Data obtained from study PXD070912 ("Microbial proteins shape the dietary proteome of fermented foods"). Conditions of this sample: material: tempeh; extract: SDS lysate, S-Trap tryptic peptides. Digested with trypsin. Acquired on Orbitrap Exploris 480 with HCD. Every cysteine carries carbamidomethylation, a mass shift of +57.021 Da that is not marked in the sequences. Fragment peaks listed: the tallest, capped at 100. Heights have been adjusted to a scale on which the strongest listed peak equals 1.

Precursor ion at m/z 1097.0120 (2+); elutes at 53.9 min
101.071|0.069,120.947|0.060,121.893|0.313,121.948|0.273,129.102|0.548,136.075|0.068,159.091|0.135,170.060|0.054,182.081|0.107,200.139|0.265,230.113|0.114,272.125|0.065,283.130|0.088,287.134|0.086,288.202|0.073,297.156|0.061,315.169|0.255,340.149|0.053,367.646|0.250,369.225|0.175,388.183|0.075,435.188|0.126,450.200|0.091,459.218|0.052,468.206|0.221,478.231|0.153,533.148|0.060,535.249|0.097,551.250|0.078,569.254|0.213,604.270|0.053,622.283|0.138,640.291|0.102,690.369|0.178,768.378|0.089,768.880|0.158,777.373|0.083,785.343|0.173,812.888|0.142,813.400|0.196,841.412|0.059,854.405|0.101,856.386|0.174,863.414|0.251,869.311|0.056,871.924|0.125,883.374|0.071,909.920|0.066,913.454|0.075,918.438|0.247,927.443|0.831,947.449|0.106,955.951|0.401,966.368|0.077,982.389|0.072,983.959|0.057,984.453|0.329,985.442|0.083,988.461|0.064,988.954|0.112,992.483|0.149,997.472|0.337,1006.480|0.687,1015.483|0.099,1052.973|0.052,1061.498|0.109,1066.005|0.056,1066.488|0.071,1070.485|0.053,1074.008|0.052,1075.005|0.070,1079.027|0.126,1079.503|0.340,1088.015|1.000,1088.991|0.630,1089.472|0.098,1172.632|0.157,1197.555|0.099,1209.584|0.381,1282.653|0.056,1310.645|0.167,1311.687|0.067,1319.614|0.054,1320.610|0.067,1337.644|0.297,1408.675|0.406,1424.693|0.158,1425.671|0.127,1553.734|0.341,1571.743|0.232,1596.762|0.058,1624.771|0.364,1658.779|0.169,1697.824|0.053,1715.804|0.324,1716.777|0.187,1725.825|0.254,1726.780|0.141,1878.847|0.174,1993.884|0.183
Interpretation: AKDYGSYAQGRINEATQGTY (99%)
Molecular formula: C94H141N27O34
Mass error: -1.8 ppm
Share of listed intensity explained: 67%
Bonds covered: 18 of 19
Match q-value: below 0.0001
Peak assignments:
* 1088.015 = p-H2O++
* 927.443 = b17++
* 1006.480 = b19++
* 1408.675 = y13
* 955.951 = b18++
* 1209.584 = y11
* 1624.771 = b15
* 1553.734 = b14
* 997.472 = b19-H2O++
* 984.453 = b9
* 1715.804 = y16
* 1337.644 = y12
* 200.139 = b2
* 315.169 = b3
* 1725.825 = b16
* 863.414 = b16++
* 918.438 = b17-H2O++
* 1571.743 = y14
* 468.206 = y4
* 569.254 = y5
* 1993.884 = y18
* 856.386 = b8
* 1878.847 = y17
* 785.343 = b7
* 1658.779 = y15
* 1310.645 = b12
* 1424.693 = b13
* 768.880 = b14-H2O++ isotope
* 478.231 = b4
* 812.888 = b15++
* 622.283 = b6
* 230.113 = int. TQ
* 988.954 = y18-H2O++ isotope
* 1061.498 = y19++
* 182.081 = y1
* 947.449 = b18-NH3++
* 640.291 = y6
* 854.405 = b16-H2O++
* 1197.555 = b11
* 535.249 = b5
* 450.200 = y4-H2O
* 768.378 = b14-H2O++
* 283.130 = y2
* 287.134 = int. TQG
* 777.373 = b14++
* 551.250 = y5-H2O
* 388.183 = int. TQGT
* 883.374 = y8
* 101.071 = immonium Q
* 136.075 = immonium Y
* 1320.610 = y12-NH3
* 988.461 = y18-H2O++
* 297.156 = b3-H2O
* 1282.653 = a12
* 1319.614 = y12-H2O
* 1697.824 = a16
* 340.149 = y3
* 604.270 = b6-H2O
* 1052.973 = y19-NH3++